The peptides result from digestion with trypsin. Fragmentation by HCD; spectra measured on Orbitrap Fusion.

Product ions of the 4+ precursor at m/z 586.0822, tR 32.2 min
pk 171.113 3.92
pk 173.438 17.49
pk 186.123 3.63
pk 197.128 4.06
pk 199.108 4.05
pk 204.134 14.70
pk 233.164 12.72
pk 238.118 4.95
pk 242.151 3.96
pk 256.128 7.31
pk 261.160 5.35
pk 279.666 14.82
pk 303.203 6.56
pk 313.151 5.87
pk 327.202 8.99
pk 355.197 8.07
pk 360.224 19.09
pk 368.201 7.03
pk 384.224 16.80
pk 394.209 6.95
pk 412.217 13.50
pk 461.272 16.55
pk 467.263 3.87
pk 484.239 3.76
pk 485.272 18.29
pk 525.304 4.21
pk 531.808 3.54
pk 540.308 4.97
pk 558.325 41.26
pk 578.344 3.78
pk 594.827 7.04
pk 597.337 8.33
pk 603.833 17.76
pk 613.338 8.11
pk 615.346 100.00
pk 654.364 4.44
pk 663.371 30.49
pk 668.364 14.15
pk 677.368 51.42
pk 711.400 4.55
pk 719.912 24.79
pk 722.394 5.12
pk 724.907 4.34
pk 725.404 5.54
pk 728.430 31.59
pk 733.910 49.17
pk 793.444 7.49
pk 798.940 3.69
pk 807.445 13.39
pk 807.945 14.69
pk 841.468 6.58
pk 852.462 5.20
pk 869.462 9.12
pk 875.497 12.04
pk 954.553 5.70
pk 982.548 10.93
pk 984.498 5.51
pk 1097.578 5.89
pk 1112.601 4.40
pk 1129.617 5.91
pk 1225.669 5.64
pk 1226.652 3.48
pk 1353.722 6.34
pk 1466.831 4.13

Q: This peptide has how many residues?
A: The peptide has 23 residues.

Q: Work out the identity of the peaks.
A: y2 +GK 204.134; y3 +V 303.203; y4 +G 360.224; y5 +T 461.272; y6 +P 558.325; y6++ 279.666; y7 +G 615.346; y8 +L 728.430; y9 +F 875.497; b3 +AGL 242.151; b5 +KD 485.272; b8 +PNR 852.462; b10++ +PI 531.808; b12++ +GS 603.833; b13 +F 1353.722; b13++ 677.368; b14++ +L 733.910; b15++ +F 807.445; y2-H2O 186.123; y6-H2O 540.308; y7-H2O 597.337; y8-NH3 711.400; b5-H2O 467.263; b12-H2O++ 594.827; b13-H2O++ 668.364; b14-H2O++ 724.907; b19-H2O++ 982.548; internal GL 171.113; internal PT 199.108; internal FL-CO 233.164; internal GPT-H2O 238.118; internal GPT 256.128; internal FL 261.160; internal GPTG 313.151; internal PIGS 355.197; internal PNR 368.201; internal PTGVG 412.217; internal PNRPI 578.344; b14-H2O++ M+1 725.404; b15++ M+1 807.945

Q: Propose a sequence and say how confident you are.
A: {"AGLKDPNRPIGSFLFLGPTGVGK": "almost certain, 99%"}

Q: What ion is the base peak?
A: Peak m/z 615.346 -> y7: the last 7 residues (GPTGVGK), charge 1+.

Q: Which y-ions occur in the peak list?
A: y2, y3, y4, y5, y6, y7, y8 and y9.

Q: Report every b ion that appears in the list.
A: b3, b5, b8, b10, b12, b13, b14 and b15.

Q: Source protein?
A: Class III stress response-related ATPase, AAA+ superfamily (clpC, Q18CA9), residues 534 to 556.